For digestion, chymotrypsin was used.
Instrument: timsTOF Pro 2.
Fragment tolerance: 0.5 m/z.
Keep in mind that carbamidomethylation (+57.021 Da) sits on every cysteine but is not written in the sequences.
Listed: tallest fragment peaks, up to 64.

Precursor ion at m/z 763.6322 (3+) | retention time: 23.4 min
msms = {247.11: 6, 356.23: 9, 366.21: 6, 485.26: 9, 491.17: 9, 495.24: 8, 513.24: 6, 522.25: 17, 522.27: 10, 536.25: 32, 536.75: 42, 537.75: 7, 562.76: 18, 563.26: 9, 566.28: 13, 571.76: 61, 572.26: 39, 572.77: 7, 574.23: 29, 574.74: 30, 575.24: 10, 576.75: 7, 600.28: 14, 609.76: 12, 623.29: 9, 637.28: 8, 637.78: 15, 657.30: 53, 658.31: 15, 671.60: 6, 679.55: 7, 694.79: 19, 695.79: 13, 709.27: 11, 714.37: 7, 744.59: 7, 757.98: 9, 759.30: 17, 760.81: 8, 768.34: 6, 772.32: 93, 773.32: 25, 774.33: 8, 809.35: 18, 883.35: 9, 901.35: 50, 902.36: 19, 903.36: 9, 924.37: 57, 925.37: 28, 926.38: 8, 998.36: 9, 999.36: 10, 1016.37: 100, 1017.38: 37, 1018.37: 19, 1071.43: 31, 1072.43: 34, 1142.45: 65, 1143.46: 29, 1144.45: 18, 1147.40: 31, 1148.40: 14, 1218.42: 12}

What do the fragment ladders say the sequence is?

Precursor: m/z 763.6322; charge: 3+; neutral mass: 2287.875 Da.

y ladder, read from the C-terminal end, beginning with water plus a proton (19.018):
y? 356.23: +337.21 = a gap, not read here
y? 485.26: +129.03 = E
y? 600.28: +115.02 = D
y? 657.30: +57.02 = G
y? 772.32: +115.02 = D
y? 901.35: +129.03 = E
y? 1016.37: +115.02 = D
y? 1147.40: +131.03 = M
y? 1218.42: +71.02 = A
Taking the last y ion from MH+ leaves 1070.46 = a gap, not read here

b ions read from the N-terminal end; the starting point is a proton (1.007):
b? 366.21: +365.20 = a gap, not read here
b? 495.24: +129.03 = E
b? 566.28: +71.04 = A
b? 623.29: +57.01 = G
b? 809.35: +186.06 = a gap that may be W, or A + D, or E + G, or S + V (this step gives no order)
b? 924.37: +115.02 = D
b? 1071.43: +147.06 = F
b? 1142.45: +71.02 = A

These singly charged ions give only part of the sequence: {365.20}EAG{186.06}DFAMDEDGDE{337.21}.

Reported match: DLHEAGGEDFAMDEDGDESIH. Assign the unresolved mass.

Gap 365.20 -> DLH (365.170)
Gap 186.06 -> GE (186.064)
Gap 337.21 -> SIH (337.175)
Peptide mass: 2287.881 Da (calculated).

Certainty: 0.99
Matched peaks: y3 (356.23) | b3 (366.21) | y4 (485.26) | b4 (495.24) | b10++ (536.25) | b11-H2O++ (562.76) | b5 (566.28) | b11++ (571.76) | y10++ (574.23) | y5 (600.28) | y11++ (609.76) | b6 (623.29) | b12++ (637.28) | y6 (657.30) | y6 M+1 (658.31) | b13++ (694.79) | precursor-H2O+++ (757.98) | b14++ (759.30) | y7 (772.32) | y7 M+1 (773.32) | b8 (809.35) | y8-H2O (883.35) | y8 (901.35) | y8 M+1 (902.36) | b9 (924.37) | b9 M+1 (925.37) | y9-H2O (998.36) | y9 (1016.37) | y9 M+1 (1017.38) | b10 (1071.43) | b11 (1142.45) | b11 M+1 (1143.46) | y10 (1147.40) | y10 M+1 (1148.40) | y11 (1218.42)